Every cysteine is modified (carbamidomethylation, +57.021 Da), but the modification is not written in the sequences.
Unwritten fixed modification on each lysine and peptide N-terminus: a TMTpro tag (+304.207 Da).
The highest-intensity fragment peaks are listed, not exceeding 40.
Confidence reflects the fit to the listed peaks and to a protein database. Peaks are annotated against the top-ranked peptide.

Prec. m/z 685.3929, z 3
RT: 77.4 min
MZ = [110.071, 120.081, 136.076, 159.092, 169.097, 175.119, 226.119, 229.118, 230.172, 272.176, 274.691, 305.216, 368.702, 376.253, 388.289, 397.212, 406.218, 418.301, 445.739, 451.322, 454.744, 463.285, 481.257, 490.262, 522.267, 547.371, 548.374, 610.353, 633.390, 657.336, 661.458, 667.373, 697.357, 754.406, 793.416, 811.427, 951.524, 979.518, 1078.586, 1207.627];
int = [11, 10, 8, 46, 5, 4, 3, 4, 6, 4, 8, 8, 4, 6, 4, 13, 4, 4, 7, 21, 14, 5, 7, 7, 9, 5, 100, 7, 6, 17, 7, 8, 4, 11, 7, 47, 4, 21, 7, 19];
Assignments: y1 +K 451.322; y2 +P 548.374; y2(2+) 274.691; y3 +I 661.458; b1 +A 376.253; b2 +S 463.285; b3 +F 610.353; b4 +G 667.373; b5 +S 754.406; b6 +G 811.427; b8 +PA 979.518; b9 +V 1078.586; b10 +E 1207.627; b6-H2O 793.416; a8 951.524; int PA 169.097; int GPA 226.119; int VE 229.118; int PAVE 397.212; immonium F 120.081; immonium W 159.092; intact tag 305.216
Rank 1: ASFGSGPAVEWIPK - 0.99
Chemical formula: C84[13C]14H150N18[15N]4O25 | Precursor error: +3.7 ppm | Matched intensity: 75% | Cleavages seen: 12 of 13 | Protein match: A disintegrin and metalloproteinase with thrombospondin motifs 1 (ADAMTS1, Q9UHI8) | Residues: 635-648 | Neutral mass: 2053.157 Da

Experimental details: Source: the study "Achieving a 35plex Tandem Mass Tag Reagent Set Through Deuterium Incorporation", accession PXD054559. Sample organism: Homo sapiens. Experimental condition: material: cells. The protease here was trypsin. Ions fragmented via HCD.